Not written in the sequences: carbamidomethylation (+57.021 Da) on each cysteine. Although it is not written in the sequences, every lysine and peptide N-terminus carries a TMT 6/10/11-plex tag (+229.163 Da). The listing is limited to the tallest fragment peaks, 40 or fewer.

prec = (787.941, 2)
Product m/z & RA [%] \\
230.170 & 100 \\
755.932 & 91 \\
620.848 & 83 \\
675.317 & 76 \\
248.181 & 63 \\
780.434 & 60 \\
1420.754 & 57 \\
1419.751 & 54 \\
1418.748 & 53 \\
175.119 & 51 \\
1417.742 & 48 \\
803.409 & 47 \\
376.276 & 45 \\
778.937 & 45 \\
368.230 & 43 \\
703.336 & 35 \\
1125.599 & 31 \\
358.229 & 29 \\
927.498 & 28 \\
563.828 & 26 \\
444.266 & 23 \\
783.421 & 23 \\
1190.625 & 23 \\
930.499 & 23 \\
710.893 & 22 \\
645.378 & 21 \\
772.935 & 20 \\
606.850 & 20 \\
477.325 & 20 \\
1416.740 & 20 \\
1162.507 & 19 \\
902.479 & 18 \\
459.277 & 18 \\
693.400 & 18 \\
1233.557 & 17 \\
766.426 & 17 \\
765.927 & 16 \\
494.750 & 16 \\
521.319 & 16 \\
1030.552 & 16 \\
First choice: GATSVSSGGLGSPLR
ID confidence: high
Mods: only the fixed ones
Theoretical neutral mass: 1573.8627 Da
Intensity explained: 24%
Backbone bonds with an ion: 5 of 14
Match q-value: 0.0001
Stretches of unproven order: G1-A2, S4-V5, S6-S12, P13-L14
Fragment assignments: 175.119 (y_1); 230.170 (tag ion); 358.229 (b_2); 368.230 (y_3-NH3); 459.277 (b_3); 645.378 (b_5); 778.937 (precursor-H2O++); 930.499 (y_10); 1190.625 (b_12)

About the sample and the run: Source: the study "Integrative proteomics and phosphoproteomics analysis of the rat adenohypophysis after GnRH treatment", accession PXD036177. Organism(s): Rattus norvegicus. The study asks how gonadotropin-releasing hormone (GnRH) stimulation changes protein abundance and protein phosphorylation in the rat adenohypophysis, in relation to FSH synthesis and secretion. Male rats received a GnRH analog (gonadorelin) or served as negative controls, three pooled replicates per group. Samples were TMT-labelled, combined, fractionated by high-pH HPLC and analysed for the proteome and an IMAC-enriched phosphoproteome. Recorded for this sample: material: adenohypophysis; multiplexed conditions: negative control and GnRH (gonadorelin) treated. Digestion: trypsin. Precursors were fragmented using HCD; instrument: Q Exactive HF.